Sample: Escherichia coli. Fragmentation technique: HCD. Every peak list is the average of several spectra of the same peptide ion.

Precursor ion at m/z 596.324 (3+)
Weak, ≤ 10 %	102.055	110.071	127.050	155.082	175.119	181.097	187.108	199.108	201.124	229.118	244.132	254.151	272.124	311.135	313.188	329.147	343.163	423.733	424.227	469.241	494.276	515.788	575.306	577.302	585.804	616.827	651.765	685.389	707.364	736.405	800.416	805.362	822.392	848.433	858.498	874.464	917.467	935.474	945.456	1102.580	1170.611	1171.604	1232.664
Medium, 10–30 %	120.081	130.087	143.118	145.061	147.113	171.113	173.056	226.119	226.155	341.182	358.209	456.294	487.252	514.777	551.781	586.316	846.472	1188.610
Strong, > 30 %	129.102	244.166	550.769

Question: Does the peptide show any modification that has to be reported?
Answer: Yes, modified as follows: a sodium ion in place of a proton on D11.

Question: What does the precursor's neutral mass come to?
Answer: 1785.950 Da, from (m/z − 1.00728) × 3.

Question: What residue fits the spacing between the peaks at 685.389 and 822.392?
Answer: Here the gap is 137.003, a match for aspartate (D) with a sodium ion in place of a proton with its residue mass of 137.009.

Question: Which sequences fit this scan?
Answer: DGVGLLPTVLDVVENPK with a sodium ion in place of a proton (+21.982 Da); the site is not settled
Estimated probability: 0.99

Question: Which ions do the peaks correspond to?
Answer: Imm-E at 102.06, y1-18 at 129.10, y1-17 at 130.09, internal GL-28 at 143.12, a2 at 145.06, y1 at 147.11, internal GL at 171.11, b2 at 173.06, internal PT-18 at 181.10, internal PT at 199.11, internal TV at 201.12, y2-18 at 226.16, internal VE at 229.12, y4^2 at 244.13, y2 at 244.17, b3 at 272.12, b4-18 at 311.14, b4 at 329.15, y3-17 at 341.18, internal VEN at 343.16, y3 at 358.21, y4-18 at 469.24, y4 at 487.25, y5 at 586.32, y11^2 at 616.83, y6 at 685.39, y7-17 at 805.36, y7 at 822.39, y8-18 at 917.47, y8 at 935.47, b11 at 1102.58, y11 at 1232.66

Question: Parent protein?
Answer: D-methionine-binding lipoprotein MetQ (metQ, P28635), residues 159 to 175.

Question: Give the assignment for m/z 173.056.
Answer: m/z 173.056 is assigned as b2, that is, the first 2 residues (DG), charge 1+.

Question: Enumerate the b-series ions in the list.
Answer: b2, b3, b4 and b11.

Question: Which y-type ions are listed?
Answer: y1, y2, y3, y4, y5, y6, y7, y8 and y11.